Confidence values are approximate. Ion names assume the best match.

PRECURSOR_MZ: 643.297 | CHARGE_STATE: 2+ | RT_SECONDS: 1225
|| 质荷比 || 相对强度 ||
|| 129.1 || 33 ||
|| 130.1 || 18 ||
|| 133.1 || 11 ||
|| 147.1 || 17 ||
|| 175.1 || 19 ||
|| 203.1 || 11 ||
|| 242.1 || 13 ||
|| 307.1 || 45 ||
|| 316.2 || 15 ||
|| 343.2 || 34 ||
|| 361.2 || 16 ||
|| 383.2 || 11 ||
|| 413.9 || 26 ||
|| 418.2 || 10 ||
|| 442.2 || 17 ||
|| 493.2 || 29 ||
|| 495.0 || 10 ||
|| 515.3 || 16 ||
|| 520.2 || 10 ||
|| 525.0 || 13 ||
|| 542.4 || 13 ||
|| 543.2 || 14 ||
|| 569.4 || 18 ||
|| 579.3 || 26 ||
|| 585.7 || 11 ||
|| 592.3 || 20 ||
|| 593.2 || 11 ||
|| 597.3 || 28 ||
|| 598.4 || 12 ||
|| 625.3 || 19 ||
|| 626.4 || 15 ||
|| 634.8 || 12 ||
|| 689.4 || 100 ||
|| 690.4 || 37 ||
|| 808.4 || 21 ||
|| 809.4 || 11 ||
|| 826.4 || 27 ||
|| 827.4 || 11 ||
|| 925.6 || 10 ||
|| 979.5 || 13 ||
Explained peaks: y_1 +K at 147.1 | y_2 +C[Carbamidomethyl] at 307.1 | y_4 +GE at 493.2 | y_5 +V at 592.3 | y_6 +P at 689.4 | y_7 +H at 826.4 | y_7(2+) at 413.9 | y_10(2+) +GTV at 542.4 | b_2 +DS at 203.1 | b_4 +GT at 361.2 | b_6 +VH at 597.3 | b_10 at 979.5 | y_1-18 at 129.1 | y_3-18 at 418.2 | b_3-18 at 242.1 | b_4-18 at 343.2 | b_5-18 at 442.2 | b_6-18 at 579.3 | a_2 at 175.1 | b_6 13C at 598.4 | y_6 13C at 690.4 | y_7 13C at 827.4
Rank 1: DSGTVHPVGEC[Carbamidomethyl]K
Chance of being right: 0.99
Mods: carbamidomethylation on C11 | Theoretical neutral mass: 1284.5769 Da | From protein: EFHB C-terminal EF-hand domain-containing protein (Tb11.01.1850, Q383S0) | Location: 166-177 | Organism: Trypanosoma brucei | Measured neutral mass: 1284.579 Da | Residues the ladder does not order: D1-S2, G3-T4, G9-E10

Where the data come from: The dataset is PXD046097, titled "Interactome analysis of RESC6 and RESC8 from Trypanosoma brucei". The material is from Trypanosoma brucei. Digestion enzyme: trypsin. The peptide ions were fragmented by HCD; the mass spectrometer was Orbitrap Fusion Lumos. Fragment m/z values are accurate only to about 0.5.